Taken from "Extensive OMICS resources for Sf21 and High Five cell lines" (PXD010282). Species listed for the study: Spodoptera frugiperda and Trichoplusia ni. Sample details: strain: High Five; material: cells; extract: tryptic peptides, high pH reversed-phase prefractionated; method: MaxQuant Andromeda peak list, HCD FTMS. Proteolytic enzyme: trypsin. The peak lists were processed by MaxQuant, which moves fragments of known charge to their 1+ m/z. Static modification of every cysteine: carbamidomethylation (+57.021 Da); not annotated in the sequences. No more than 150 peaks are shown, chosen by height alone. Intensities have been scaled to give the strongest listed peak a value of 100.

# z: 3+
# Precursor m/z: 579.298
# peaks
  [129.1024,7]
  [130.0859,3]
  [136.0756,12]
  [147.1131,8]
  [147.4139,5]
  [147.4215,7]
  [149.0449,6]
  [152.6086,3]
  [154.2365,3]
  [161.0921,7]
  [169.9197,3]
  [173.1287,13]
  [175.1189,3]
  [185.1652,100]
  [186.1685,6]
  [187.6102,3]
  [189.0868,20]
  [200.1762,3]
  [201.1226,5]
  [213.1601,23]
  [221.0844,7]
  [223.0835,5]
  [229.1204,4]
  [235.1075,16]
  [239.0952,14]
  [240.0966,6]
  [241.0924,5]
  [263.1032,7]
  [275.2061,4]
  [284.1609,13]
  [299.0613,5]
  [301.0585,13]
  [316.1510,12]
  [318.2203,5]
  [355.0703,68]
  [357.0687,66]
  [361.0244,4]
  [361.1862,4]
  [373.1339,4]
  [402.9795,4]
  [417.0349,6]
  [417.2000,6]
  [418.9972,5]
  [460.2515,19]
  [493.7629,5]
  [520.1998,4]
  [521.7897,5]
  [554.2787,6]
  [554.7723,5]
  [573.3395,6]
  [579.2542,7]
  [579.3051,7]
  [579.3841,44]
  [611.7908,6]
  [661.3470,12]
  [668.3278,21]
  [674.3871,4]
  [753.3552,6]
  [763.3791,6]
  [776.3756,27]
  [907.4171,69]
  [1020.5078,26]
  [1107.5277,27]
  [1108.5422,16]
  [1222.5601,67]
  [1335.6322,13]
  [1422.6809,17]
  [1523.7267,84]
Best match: VITSLDSLMDEQEKK
Posterior probability: 0.99
PTMs: none
Monoisotopic mass: 1734.8710 Da
Cleavages seen: 11 of 14
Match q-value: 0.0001
Organism: Trichoplusia ni
Precursor neutral mass: 1734.872 Da
Residues the ladder does not order: V1-I2, E11-E13
Ions assigned:
185.1652 a2
1523.7267 y13
907.4171 y7
1222.5601 y10
1107.5277 y9
776.3756 y6
1020.5078 y8
213.1601 b2
668.3278 y11(2+)
189.0868 TS internal
1422.6809 y12
173.1287 SL-CO internal
1335.6322 y11
661.3470 y5
316.1510 SLD internal
147.1131 y1
161.0921 TS-CO internal
129.1024 y1-H2O
186.1685 a2+i
554.2787 y9(2+)
611.7908 y10(2+)
753.3552 y13-H2O(2+)
417.2000 TSLD internal
201.1226 SL internal
229.1204 LD internal
373.1339 DEQ internal
275.2061 y2
130.0859 y1-NH3